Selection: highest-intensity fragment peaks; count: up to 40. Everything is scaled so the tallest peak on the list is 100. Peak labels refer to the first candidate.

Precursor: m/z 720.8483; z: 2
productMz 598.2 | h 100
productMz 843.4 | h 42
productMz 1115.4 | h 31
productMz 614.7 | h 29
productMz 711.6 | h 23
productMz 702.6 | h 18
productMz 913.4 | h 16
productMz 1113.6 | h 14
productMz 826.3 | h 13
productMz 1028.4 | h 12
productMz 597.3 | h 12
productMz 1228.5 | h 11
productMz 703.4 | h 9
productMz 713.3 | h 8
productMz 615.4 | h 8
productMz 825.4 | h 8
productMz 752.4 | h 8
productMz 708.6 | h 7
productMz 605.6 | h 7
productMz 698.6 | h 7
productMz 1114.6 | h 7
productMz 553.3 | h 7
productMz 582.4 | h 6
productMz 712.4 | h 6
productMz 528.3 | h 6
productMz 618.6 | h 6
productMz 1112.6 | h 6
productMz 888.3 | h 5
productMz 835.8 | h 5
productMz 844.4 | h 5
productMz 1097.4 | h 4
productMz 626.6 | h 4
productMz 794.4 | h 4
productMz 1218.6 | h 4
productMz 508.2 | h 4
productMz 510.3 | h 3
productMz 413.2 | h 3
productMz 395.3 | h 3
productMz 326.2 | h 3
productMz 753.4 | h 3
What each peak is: 598.2 y4; 843.4 b8; 1115.4 y9; 614.7 y10^2; 913.4 y7; 826.3 y6; 1028.4 y8; 597.3 b6-H2O; 1228.5 y10; 713.3 y5; 615.4 b6; 825.4 b8-H2O; 528.3 b5; 844.4 b8+i; 1097.4 y9-H2O; 510.3 b5-H2O; 413.2 b4; 395.3 b4-H2O; 326.2 b3
Leading candidate: VLISDSLDPC[Carbamidomethyl]C[Carbamidomethyl]R[Label:13C(6)]
Probability correct: 99%
Mods: carbamidomethylation on C10, carbamidomethylation on C11 and a heavy SILAC label on R12
Formula: C52[13C]6H99N17O21S2
Calculated monoisotopic mass: 1439.6844 Da
Error: -1.6 ppm
Intensity explained: 67%
Bonds covered: 7 of 11
Protein match: D-3-phosphoglycerate dehydrogenase (PHGDH, O43175)
Residues: 9-20
Neutral mass: 1439.682 Da

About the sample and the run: Sample source (organism): Homo sapiens. Sample conditions: strain: 293T; material: cell lysate; extract: streptavidin affinity purification. Cleaved with trypsin. These spectra were measured on LTQ Orbitrap Velos. Fragment tolerance: 0.5 m/z.